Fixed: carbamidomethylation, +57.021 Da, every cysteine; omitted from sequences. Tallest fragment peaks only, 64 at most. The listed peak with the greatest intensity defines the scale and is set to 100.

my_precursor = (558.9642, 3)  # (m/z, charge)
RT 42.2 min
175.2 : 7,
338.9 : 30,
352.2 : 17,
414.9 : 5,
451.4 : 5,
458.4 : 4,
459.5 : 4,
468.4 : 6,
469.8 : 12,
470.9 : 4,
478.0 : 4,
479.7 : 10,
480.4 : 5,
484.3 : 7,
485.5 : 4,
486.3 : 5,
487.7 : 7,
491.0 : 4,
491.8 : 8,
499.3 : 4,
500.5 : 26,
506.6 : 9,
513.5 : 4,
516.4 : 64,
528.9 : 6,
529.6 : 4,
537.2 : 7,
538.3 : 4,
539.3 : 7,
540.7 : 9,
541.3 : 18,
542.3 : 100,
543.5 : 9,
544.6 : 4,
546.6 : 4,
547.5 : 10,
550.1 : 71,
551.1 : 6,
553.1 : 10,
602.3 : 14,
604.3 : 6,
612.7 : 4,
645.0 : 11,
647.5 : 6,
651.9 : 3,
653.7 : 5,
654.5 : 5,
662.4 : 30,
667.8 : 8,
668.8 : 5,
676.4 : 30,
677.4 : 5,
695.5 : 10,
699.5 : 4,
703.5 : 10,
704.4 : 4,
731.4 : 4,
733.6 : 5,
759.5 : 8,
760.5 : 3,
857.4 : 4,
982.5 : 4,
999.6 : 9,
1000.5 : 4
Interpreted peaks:
352.2 → y3 +PVH
676.4 → y6 +PQV
338.9 → y6^2
468.4 → b4
539.3 → b5 +A
699.5 → b6 +C
414.9 → b7^2 +E
999.6 → b9 +GN
500.5 → b9^2
662.4 → b12^2 +PQV
479.7 → y9-18^2
553.1 → precursor-18^3
677.4 → y6 13C
1000.5 → b9 13C
Potential peptides:
1) RVVIACEGNPQVPVH, high, 99%
Backbone bonds with an ion: 6 of 14 | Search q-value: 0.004 | Measured neutral mass: 1673.871 Da | Order not shown by the fragments: R1-I4, G8-N9, P10-V12, P13-H15

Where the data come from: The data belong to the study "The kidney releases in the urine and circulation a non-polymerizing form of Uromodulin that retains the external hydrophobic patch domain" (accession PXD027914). The sample was sourced from Homo sapiens. Protease: trypsin. Precursor fragmentation: CID. Fragment m/z values are accurate only to about 0.5.